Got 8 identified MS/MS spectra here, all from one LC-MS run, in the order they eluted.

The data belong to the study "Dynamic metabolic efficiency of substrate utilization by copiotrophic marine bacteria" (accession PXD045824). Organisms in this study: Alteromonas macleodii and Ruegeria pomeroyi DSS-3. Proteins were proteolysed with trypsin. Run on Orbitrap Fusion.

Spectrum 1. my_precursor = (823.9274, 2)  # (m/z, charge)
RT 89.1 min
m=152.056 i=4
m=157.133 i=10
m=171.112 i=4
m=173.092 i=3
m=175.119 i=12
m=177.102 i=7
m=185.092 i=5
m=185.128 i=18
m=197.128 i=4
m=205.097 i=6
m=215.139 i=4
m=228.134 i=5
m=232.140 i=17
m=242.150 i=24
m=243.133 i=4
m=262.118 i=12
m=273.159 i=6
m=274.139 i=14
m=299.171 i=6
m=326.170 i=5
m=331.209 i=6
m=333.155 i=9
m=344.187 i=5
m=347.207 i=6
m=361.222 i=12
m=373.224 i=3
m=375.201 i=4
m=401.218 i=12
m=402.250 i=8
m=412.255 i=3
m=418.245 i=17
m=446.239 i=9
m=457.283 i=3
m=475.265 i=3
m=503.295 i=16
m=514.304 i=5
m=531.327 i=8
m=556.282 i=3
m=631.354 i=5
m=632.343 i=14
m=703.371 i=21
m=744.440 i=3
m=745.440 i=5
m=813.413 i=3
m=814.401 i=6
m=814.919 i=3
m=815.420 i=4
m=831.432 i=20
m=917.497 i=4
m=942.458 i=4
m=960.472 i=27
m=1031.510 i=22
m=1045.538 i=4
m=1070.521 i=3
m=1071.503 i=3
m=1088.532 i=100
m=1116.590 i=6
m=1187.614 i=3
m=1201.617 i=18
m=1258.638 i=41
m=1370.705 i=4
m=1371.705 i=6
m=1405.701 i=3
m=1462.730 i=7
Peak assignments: [(1088.53, "y11"), (1258.64, "y13"), (960.47, "y9"), (242.15, "b3"), (1031.51, "y10"), (703.37, "y7"), (831.43, "y8"), (1201.62, "y12"), (185.13, "b2"), (418.25, "a5"), (232.14, "y2"), (503.30, "y5"), (262.12, "internal-GFG"), (175.12, "y1"), (157.13, "a2"), (446.24, "b5"), (333.16, "internal-AGFG"), (402.25, "y4"), (1462.73, "y15"), (177.10, "internal-GF-CO"), (299.17, "internal-GLGA"), (814.40, "y8-NH3"), (205.10, "internal-GF"), (331.21, "y3"), (228.13, "internal-GLG"), (171.11, "internal-GL"), (942.46, "y9-H2O"), (815.42, "precursor-NH3^2"), (375.20, "internal-GFGL"), (1071.50, "y11-NH3"), (813.41, "y8-H2O"), (1405.70, "y14"), (814.92, "precursor-H2O^2"), (1070.52, "y11-H2O"), (173.09, "internal-TA")]
First choice: LAGFGLGAEQAETAVGR (confidence 0.99)
Calculated mass: 1645.8424 Da; Explained intensity: 75%; Bond coverage: 14 of 16; From protein: ABC transporter, ATP-binding protein (SPO2446, Q5LQP2); Protein positions: 411-427; Protein's organism: Ruegeria pomeroyi

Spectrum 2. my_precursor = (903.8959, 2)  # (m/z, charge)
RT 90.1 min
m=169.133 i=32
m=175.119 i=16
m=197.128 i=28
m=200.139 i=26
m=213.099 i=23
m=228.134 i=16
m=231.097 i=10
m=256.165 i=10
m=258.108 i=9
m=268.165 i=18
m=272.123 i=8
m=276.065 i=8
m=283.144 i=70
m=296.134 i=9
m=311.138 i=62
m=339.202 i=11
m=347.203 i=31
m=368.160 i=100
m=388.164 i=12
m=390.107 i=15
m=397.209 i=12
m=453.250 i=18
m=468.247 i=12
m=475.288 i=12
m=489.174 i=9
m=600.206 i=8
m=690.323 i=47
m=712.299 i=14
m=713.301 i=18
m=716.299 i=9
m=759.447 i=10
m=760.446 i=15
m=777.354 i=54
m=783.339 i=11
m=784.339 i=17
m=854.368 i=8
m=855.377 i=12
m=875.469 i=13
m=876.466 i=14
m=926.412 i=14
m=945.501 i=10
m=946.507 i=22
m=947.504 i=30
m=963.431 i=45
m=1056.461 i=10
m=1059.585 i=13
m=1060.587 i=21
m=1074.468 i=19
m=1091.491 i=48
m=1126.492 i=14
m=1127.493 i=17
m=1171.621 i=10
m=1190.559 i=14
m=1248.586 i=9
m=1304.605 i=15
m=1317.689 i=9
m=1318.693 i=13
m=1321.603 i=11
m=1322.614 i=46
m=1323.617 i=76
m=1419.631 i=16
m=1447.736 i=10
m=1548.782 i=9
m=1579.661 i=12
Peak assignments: [(777.35, "y7"), (1091.49, "y9"), (690.32, "y6"), (963.43, "y8"), (347.20, "y3"), (200.14, "a2"), (1074.47, "y9-NH3"), (228.13, "b2"), (175.12, "y1"), (1419.63, "y12"), (390.11, "internal-C[+57.0215]DN"), (1304.61, "y11"), (1190.56, "y10"), (1579.66, "y13"), (388.16, "b3"), (716.30, "b6"), (489.17, "internal-C[+57.0215]DNV"), (600.21, "b5-NH3")]
First choice: NLC[+57.0215]DNVQWSPMDATR (confidence 0.99)
Calculated mass: 1805.7825 Da; Explained intensity: 31%; Bond coverage: 10 of 14; From protein: 2-isopropylmalate synthase (leuA, Q5LWC0); Protein positions: 135-149; Protein's organism: Ruegeria pomeroyi

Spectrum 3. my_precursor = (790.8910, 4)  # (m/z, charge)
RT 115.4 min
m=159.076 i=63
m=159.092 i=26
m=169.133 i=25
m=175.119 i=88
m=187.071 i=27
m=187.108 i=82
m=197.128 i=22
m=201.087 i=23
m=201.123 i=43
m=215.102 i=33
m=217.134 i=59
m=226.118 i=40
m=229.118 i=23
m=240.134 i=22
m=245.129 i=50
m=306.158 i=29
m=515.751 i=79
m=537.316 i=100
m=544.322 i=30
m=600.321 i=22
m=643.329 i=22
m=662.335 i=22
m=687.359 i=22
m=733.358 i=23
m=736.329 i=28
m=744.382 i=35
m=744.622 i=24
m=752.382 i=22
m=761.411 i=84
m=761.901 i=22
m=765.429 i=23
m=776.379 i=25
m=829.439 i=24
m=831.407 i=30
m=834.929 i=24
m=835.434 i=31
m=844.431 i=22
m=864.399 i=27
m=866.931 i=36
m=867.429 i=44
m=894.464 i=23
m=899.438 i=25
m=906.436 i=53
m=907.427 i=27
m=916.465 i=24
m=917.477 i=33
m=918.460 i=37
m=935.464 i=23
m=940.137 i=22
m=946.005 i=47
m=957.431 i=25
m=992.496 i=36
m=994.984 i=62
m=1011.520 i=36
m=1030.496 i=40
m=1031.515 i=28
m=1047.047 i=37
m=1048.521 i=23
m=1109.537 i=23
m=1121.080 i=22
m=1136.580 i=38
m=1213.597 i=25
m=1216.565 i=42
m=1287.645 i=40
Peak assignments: [(761.41, "y7"), (515.75, "b9^2"), (159.08, "a2"), (867.43, "b8"), (1216.57, "b11"), (1030.50, "b9"), (866.93, "y15^2"), (744.38, "y26^4"), (835.43, "y15-CH4SO^2 M+1"), (187.07, "b2"), (916.47, "y16^2"), (834.93, "y15-CH4SO^2"), (687.36, "y18^3")]
First choice: DAPQALRDYADLVTEM[+15.9949]TVEKHPFEAGIK (confidence 0.90)
Calculated mass: 3159.5547 Da; Explained intensity: 24%; Bond coverage: 8 of 27; From protein: Corrinoid adenosyltransferase (cobO, Q5LX46); Protein positions: 165-192; Protein's organism: Ruegeria pomeroyi

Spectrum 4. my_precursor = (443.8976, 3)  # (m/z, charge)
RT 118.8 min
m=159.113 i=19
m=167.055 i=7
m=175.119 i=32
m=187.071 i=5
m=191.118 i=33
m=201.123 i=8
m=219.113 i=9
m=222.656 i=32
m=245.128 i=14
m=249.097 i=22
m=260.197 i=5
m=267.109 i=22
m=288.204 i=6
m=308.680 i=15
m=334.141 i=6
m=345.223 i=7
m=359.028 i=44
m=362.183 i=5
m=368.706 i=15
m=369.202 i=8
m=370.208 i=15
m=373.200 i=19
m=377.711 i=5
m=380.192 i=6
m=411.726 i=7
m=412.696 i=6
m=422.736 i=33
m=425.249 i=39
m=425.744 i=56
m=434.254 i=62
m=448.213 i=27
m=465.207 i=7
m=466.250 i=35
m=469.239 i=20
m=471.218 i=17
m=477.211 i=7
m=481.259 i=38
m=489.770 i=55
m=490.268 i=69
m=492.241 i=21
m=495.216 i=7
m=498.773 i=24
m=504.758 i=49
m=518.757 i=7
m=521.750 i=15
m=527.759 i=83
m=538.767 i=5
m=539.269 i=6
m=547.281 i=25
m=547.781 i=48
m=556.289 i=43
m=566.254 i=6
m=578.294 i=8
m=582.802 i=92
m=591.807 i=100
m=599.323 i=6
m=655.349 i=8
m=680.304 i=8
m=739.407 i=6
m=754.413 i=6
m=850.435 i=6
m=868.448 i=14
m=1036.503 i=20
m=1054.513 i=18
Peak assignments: [(527.76, "b10^2"), (175.12, "y1"), (492.24, "b9^2"), (1036.50, "b10-H2O"), (1054.51, "b10"), (370.21, "b7^2"), (201.12, "b2"), (518.76, "b10-H2O^2"), (739.41, "b7")]
First choice: TVIGDPRDEATR (confidence 0.85)
Calculated mass: 1328.6684 Da; Explained intensity: 14%; Bond coverage: 5 of 11; From protein: Phenylacetic acid degradation protein PaaZ (paaZ, Q5LVG7); Protein positions: 324-335; Protein's organism: Ruegeria pomeroyi

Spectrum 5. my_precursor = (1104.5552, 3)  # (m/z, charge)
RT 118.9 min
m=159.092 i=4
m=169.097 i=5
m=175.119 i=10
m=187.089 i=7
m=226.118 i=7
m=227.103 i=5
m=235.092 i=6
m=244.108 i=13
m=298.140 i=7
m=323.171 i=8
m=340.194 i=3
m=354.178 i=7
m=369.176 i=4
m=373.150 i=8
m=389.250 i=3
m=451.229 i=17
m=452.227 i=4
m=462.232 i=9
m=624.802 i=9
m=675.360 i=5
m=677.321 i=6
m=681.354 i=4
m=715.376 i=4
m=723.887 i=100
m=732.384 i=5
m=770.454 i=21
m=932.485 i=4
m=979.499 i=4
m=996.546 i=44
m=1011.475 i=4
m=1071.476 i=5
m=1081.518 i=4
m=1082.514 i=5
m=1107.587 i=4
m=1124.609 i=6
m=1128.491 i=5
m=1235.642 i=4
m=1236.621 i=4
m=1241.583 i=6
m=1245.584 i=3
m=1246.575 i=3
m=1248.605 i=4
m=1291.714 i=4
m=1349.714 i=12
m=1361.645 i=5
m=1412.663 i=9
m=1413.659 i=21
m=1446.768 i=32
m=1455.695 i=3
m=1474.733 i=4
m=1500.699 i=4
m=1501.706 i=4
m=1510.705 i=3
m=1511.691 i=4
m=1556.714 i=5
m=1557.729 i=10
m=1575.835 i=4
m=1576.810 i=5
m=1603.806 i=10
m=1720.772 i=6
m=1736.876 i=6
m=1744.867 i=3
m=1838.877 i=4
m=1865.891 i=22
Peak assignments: [(723.89, "y13^2"), (996.55, "y9"), (1446.77, "y13"), (1865.89, "b18"), (770.45, "y7"), (451.23, "internal-PPQQ"), (1349.71, "y12"), (175.12, "y1"), (1412.66, "b27^2"), (323.17, "internal-PPQ"), (354.18, "internal-PQQ"), (298.14, "internal-PAE"), (226.12, "internal-PQ"), (677.32, "internal-PPQQPE"), (1241.58, "b12"), (1124.61, "y10"), (235.09, "a2"), (227.10, "internal-EP"), (169.10, "internal-PA"), (675.36, "y12^2"), (1071.48, "b10"), (1128.49, "b11"), (715.38, "y13-NH3^2"), (1107.59, "y10-NH3"), (1235.64, "y11-NH3"), (369.18, "internal-PAEA"), (389.25, "y3")]
First choice: MMPAEAFGVHGIGPDILEPPQQPEPGQVTLR (confidence 0.90)
Calculated mass: 3310.6479 Da; Explained intensity: 64%; Bond coverage: 11 of 30; From protein: DNA polymerase III subunit epsilon (dnaQ, Q5LLN3); Protein positions: 48-78; Protein's organism: Ruegeria pomeroyi

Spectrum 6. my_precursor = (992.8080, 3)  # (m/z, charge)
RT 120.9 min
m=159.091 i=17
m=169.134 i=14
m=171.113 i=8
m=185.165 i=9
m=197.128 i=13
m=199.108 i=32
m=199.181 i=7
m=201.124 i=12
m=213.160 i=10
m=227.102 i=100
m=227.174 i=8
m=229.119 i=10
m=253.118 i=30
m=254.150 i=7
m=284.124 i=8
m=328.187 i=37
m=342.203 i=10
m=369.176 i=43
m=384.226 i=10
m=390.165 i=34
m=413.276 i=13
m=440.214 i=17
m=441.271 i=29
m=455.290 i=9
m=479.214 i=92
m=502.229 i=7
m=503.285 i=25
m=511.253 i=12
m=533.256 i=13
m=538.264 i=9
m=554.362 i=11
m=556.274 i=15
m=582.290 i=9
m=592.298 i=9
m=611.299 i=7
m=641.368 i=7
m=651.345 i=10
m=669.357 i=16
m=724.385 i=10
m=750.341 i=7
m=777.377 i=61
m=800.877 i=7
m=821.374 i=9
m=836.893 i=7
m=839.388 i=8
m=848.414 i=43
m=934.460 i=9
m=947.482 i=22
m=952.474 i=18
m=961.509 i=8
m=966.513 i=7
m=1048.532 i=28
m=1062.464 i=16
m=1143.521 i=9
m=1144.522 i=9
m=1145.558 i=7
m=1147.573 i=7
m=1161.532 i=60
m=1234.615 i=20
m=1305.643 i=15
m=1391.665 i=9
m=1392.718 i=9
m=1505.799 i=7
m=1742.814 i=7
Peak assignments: [(777.38, "y7"), (1161.53, "b11"), (369.18, "internal-PVGD"), (848.41, "y8"), (1048.53, "y10"), (947.48, "y9"), (1234.62, "y11"), (440.21, "internal-PVGDA"), (159.09, "imm W"), (1062.46, "b10"), (1305.64, "y12"), (533.26, "y5"), (511.25, "internal-PVGDAA"), (1144.52, "b11-H2O M+1"), (1143.52, "b11-H2O"), (502.23, "internal-PFGAE"), (1742.81, "b18"), (800.88, "b16^2"), (254.15, "internal-PVG")]
First choice: SFGFNGHTDVVPVGDAAAWTVAPFGAEEK (confidence 0.90)
Calculated mass: 2975.4090 Da; Explained intensity: 36%; Bond coverage: 10 of 28; From protein: Succinyl-diaminopimelate desuccinylase (dapE, Q5LN80); Protein positions: 63-91; Protein's organism: Ruegeria pomeroyi

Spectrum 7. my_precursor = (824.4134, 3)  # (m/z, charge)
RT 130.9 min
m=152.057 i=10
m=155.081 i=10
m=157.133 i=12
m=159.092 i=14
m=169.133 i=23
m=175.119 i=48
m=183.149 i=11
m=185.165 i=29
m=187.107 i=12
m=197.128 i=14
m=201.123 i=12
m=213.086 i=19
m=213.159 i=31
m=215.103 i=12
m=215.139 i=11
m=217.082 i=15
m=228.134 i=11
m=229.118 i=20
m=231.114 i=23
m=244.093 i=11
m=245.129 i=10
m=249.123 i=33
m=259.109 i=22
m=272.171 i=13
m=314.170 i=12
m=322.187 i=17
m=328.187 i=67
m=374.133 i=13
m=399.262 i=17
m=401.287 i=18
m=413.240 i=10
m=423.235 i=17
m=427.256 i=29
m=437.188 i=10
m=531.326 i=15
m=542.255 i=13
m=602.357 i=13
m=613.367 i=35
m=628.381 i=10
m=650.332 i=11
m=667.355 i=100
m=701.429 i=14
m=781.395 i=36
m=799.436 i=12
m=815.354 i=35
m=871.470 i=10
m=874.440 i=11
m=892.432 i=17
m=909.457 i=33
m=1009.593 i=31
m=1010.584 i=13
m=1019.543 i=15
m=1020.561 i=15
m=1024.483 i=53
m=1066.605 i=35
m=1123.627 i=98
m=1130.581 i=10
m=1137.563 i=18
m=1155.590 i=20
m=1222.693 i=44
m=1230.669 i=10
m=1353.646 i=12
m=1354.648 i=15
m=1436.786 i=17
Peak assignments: [(667.36, "y5"), (1024.48, "y8"), (175.12, "y1"), (781.40, "y6"), (249.12, "a2"), (909.46, "y7"), (259.11, "b2-H2O"), (1137.56, "y9"), (892.43, "y7-NH3"), (423.24, "y3"), (322.19, "y2"), (1354.65, "y11 M+1"), (374.13, "b3-H2O"), (1353.65, "y11"), (650.33, "y5-NH3"), (628.38, "internal-PVKVGF")]
First choice: EFDPVKVGFVSELDQNPFTFR (confidence 0.90)
Calculated mass: 2470.2169 Da; Explained intensity: 32%; Bond coverage: 9 of 20; From protein: Cytochrome c domain-containing protein (SPOA0039, Q5LLJ8); Protein positions: 580-600; Protein's organism: Ruegeria pomeroyi
Probable co-eluting peptide: FVEAGKLDGAAAITEDALVASGLVR (3+), giving y5 531.33, y6 602.36, y7 701.43, b12 1130.58, y12 1230.67

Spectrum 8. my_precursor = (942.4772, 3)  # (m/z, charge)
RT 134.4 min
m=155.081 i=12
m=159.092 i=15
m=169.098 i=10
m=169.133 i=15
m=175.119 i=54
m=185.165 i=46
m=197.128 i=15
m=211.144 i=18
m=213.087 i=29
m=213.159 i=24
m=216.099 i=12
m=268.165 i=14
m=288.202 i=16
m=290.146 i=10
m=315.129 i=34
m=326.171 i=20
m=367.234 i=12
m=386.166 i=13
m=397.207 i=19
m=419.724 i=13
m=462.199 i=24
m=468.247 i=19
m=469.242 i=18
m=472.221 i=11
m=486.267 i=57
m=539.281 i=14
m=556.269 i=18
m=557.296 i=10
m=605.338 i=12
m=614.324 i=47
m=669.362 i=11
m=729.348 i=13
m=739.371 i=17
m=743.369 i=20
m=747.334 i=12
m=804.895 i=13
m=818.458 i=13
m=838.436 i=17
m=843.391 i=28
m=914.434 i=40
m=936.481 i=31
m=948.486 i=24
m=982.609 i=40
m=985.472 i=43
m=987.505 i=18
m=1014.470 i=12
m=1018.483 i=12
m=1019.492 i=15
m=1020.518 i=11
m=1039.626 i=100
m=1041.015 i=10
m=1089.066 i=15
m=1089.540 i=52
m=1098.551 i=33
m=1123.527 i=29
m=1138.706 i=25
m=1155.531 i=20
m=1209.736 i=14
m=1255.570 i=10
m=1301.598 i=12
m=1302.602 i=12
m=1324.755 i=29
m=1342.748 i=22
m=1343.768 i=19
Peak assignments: [(486.27, "y4"), (175.12, "y1"), (1089.54, "b12"), (614.32, "y6"), (985.47, "y10"), (914.43, "y9"), (315.13, "internal-AGAD"), (1098.55, "y11"), (936.48, "precursor-NH3^3"), (843.39, "y8"), (326.17, "internal-PDL"), (397.21, "internal-APDL"), (468.25, "y4-H2O"), (556.27, "b7"), (469.24, "y4-NH3"), (1019.49, "b11 M+1"), (268.17, "internal-APV"), (539.28, "internal-PDLAAA"), (386.17, "b5"), (729.35, "y7"), (1302.60, "b14 M+1"), (1018.48, "b11"), (1301.60, "b14"), (669.36, "b8"), (557.30, "y5"), (290.15, "y2")]
First choice: AAGADAVLDYAAPDLAAAVLAANDGAPVDR isolated at M+1 (confidence 0.90)
Calculated mass: 2823.4039 Da; Explained intensity: 46%; Bond coverage: 16 of 29